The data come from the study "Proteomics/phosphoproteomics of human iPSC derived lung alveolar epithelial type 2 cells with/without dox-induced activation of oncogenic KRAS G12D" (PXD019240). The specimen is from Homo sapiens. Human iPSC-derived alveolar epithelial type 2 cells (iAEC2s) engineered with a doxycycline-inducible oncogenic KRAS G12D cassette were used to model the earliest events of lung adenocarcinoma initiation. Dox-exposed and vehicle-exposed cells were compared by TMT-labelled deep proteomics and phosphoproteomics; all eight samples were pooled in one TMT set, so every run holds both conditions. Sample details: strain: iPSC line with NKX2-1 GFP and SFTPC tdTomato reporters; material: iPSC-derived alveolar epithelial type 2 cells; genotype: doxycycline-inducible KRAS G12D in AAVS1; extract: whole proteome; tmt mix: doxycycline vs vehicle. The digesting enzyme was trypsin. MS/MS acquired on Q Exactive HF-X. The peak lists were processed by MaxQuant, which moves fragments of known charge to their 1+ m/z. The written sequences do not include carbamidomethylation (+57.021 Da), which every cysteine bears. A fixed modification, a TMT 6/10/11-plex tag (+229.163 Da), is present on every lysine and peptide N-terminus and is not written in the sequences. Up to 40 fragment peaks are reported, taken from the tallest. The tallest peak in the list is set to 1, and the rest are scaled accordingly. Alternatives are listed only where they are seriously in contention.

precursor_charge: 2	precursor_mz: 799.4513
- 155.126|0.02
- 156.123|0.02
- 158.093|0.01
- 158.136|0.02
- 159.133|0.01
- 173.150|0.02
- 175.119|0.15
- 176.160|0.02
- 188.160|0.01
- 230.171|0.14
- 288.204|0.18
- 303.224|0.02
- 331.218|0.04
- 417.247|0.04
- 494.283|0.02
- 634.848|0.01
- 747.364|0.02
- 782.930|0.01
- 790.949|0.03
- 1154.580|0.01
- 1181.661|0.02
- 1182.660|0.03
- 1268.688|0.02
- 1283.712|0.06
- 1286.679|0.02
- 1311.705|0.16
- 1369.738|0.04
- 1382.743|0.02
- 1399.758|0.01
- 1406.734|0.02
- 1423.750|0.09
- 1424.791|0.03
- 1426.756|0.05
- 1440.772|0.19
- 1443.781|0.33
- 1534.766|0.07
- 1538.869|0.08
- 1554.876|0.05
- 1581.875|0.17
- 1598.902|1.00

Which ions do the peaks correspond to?
288.204,y2
175.119,y1
230.171,intact tag
417.247,y3
331.218,b1
1182.660,b6 13C
1181.661,b6
747.364,y6
303.224,a1
494.283,b2
158.093,y1-NH3

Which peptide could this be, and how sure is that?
{"TYKNSEELR": 0.99}